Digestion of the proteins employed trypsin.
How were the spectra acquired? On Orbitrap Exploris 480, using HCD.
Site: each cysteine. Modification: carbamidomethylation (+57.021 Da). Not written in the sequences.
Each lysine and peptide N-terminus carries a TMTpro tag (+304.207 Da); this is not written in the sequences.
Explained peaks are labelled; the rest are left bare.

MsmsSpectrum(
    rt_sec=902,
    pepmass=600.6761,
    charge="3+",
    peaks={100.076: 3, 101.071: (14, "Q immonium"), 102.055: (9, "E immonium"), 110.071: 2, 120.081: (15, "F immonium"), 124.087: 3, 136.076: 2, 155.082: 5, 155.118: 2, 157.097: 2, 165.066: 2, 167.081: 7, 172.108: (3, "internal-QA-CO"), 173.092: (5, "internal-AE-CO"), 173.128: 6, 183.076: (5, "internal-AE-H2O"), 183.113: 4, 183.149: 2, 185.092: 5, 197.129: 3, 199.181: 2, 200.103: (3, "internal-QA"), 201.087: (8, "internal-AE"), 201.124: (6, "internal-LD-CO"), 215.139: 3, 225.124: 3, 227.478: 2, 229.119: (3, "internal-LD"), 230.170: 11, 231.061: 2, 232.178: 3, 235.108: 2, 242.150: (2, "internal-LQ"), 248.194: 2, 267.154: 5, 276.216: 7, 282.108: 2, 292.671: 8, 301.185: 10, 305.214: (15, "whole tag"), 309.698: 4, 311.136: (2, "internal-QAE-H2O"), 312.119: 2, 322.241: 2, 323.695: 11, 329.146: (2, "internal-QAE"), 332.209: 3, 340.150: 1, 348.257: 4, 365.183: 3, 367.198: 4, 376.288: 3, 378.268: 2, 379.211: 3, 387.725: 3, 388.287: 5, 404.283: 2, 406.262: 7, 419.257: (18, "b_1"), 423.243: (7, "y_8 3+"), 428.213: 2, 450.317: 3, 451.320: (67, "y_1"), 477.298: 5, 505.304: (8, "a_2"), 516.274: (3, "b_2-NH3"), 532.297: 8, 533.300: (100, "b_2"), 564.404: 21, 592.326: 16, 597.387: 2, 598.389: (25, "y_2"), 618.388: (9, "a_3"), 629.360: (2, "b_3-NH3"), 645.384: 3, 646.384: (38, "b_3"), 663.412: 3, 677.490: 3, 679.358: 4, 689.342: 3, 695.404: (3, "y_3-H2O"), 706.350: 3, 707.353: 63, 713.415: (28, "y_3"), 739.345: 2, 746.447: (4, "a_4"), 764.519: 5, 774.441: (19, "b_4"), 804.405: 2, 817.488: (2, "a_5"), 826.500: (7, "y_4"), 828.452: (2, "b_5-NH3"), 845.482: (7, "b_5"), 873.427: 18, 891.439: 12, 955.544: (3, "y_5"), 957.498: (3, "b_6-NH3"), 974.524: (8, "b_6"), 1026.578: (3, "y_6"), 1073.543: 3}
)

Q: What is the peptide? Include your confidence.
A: NNLQAELDFK [near certain]